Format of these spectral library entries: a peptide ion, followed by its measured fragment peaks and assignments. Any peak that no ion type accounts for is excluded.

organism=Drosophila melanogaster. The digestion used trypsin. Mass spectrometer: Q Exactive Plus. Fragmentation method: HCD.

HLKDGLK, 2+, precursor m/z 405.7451
84.081 71 immonium K-NH3
86.097 50 immonium L/I
101.108 6 immonium K
110.072 99 immonium H
129.102 100 y1-H2O
130.086 32 y1-NH3
147.113 71 y1
223.155 24 a2
251.150 41 b2
286.140 6 DGL internal
317.219 26 y3
396.739 45 p-H2O²⁺
494.271 13 b4
560.341 29 y5
664.378 18 b6
673.424 29 y6
Reliability: 95%

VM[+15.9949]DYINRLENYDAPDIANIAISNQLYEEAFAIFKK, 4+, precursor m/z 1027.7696
299.171 11 IAN internal
326.171 19 PDI internal
362.138 19 b3
393.141 9 NYD internal
397.208 13 APDI internal
422.276 27 y3
497.206 9 a4
511.252 19 PDIAN internal
525.202 11 b4
535.361 12 y4
575.782 8 b9²⁺
606.398 12 y5
624.335 19 PDIANI internal
632.803 19 b10²⁺
714.337 9 b11²⁺
753.467 13 y6
771.848 37 b12²⁺
807.366 20 b13²⁺
824.503 12 y7
832.445 34 y22³⁺
844.437 21 y14²⁺
900.981 15 y15²⁺
908.429 10 b7
936.499 42 y16²⁺
953.546 15 y8
993.043 12 y17²⁺
1021.513 14 b8
1050.061 28 y18²⁺
1082.589 24 y9
1085.581 37 y19²⁺
1142.124 12 y20²⁺
1150.556 28 b9
1157.593 9 y30³⁺
1199.638 19 y21²⁺
1239.654 12 y22-NH3²⁺
1245.651 41 y10
1248.164 100 y22²⁺
1264.600 18 b10
1283.683 21 y23²⁺
1287.986 15 y33³⁺
1341.196 16 y24²⁺
1358.740 22 y11
1427.659 9 b11
1478.689 10 b12-CH4SO
1486.801 10 y12
1542.687 28 b12
1549.728 16 b13-CH4SO
1600.838 13 y13
1613.728 74 b13
1687.870 52 y14
1800.955 20 y15
1871.992 27 y16
Reliability: 99%